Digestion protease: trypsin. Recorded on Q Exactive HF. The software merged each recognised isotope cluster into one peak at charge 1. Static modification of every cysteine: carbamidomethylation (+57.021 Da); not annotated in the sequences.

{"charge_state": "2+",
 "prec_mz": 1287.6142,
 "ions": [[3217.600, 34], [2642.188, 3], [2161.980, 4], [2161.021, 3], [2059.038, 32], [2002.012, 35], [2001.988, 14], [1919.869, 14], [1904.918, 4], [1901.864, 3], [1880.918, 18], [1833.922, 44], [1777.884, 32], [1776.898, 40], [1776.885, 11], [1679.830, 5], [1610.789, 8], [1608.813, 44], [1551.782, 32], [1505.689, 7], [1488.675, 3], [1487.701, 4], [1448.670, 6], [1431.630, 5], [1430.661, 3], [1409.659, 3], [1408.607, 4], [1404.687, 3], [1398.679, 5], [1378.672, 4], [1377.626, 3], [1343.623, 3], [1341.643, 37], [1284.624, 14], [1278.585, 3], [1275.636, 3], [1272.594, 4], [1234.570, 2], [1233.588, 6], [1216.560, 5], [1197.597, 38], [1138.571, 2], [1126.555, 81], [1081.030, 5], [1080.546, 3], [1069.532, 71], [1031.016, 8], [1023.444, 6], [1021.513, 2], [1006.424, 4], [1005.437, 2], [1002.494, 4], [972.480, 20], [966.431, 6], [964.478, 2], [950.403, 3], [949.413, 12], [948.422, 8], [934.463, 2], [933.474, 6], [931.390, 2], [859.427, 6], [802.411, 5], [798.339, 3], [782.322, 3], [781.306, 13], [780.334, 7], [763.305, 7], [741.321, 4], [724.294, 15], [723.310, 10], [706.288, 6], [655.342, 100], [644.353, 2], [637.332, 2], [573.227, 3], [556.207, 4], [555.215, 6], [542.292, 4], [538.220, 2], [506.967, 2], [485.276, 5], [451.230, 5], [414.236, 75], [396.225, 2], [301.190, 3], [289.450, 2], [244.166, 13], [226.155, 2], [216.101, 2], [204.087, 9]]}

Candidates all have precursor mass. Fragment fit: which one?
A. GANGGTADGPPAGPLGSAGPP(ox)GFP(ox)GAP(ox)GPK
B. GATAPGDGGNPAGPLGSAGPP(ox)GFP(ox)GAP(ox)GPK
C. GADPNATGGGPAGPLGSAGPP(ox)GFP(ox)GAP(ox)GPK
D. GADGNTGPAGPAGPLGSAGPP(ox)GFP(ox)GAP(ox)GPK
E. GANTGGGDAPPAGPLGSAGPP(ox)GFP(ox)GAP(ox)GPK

Best fit: D
Matching the b and y ions to the spectrum gives 27 for A, 27 for B, 29 for C, 34 for D and 27 for E.

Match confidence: very likely
Annotated peaks: 216.101 [a3+], 226.155 [y2-H2O+], 244.166 [y2+], 301.190 [y3+], 396.225 [y4-H2O+], 414.236 [y4+], 451.230 [internal-PAGPAG], 485.276 [y5+], 542.292 [y6+], 555.215 [b7-H2O+], 556.207 [b7-NH3+], 573.227 [b7+], 655.342 [y7+], 723.310 [b9-H2O+], 724.294 [b9-NH3+], 741.321 [b9+], 780.334 [b10-H2O+], 781.306 [b10-NH3+], 798.339 [b10+], 802.411 [y8+], 859.427 [y9+], 948.422 [b12-H2O+], 949.413 [b12-NH3+], 966.431 [b12+], 972.480 [y10+], 1005.437 [b13-H2O+], 1006.424 [b13-NH3+], 1021.513 [y24-NH3++], 1023.444 [b13+], 1069.532 [y11+], 1080.546 [y25++], 1126.555 [y12+], 1197.597 [y13+], 1216.560 [b15-NH3+], 1233.588 [b15+], 1272.594 [b16-H2O+], 1278.585 [precursor-H2O++], 1284.624 [y14+], 1341.643 [y15+], 1377.626 [b17+], 1430.661 [b18-H2O+], 1431.630 [b18-NH3+], 1448.670 [b18+], 1487.701 [b19-H2O+], 1488.675 [b19-NH3+], 1505.689 [b19+], 1551.782 [y17+], 1608.813 [y18+], 1679.830 [y19+], 1776.898 [y20+], 1833.922 [y21+], 1901.864 [b23-H2O+], 1904.918 [y22+], 1919.869 [b23+], 2002.012 [y23+], 2059.038 [y24+], 2161.021 [b26+]